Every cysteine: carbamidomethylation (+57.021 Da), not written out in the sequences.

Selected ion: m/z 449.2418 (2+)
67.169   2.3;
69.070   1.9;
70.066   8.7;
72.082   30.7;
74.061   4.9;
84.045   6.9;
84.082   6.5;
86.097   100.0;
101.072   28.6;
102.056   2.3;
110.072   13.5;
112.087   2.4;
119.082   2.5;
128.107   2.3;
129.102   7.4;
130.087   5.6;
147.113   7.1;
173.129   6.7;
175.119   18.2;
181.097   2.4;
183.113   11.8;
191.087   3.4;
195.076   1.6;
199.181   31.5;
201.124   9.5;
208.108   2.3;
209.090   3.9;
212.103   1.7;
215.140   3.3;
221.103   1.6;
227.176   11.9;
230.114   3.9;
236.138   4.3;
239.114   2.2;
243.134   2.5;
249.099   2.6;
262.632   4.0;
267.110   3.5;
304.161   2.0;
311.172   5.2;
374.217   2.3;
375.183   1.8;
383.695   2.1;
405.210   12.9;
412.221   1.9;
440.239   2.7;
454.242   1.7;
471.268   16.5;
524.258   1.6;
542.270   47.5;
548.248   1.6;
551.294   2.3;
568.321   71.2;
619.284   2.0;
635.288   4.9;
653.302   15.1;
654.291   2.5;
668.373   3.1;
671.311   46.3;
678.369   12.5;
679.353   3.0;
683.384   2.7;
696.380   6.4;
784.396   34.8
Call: ILEHTER
Reliability: 99%
Modified residues: none | Formula: C38H64N12O13 | Precursor error: -2.8 ppm | Cleavages seen: 6 of 6 | Organism: Streptomyces rimosus | Precursor neutral mass: 896.469 Da | Residues the ladder does not order: none
Labelled peaks: L/I immonium at 86.10, y4 at 542.27, y5 at 671.31, y6 at 784.40, a2 at 199.18, y1 at 175.12, y5-H2O at 653.30, H immonium at 110.07, y3 at 405.21, b2 at 227.18, E-H2O immonium at 84.05, T immonium at 74.06, y4-H2O++ at 262.63, EH internal at 267.11, LE-CO internal at 215.14, precursor-H2O++ at 440.24, EH-H2O internal at 249.10, LE internal at 243.13, y5-NH3 at 654.29, R-NH3 immonium at 112.09, E immonium at 102.06, HT internal at 239.11, y6-H2O++ at 383.70, y2 at 304.16, y4-H2O at 524.26, HT-H2O internal at 221.10

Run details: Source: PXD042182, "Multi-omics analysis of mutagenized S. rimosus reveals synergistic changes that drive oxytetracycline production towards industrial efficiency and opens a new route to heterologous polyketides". The sample comes from Streptomyces rimosus subsp. rimosus. Sample conditions: material: cells. The enzyme used for digestion was trypsin. These spectra were measured on Q Exactive HF. These are deconvoluted peaks, so an ion of higher charge, the precursor included, can appear at its 1+ m/z.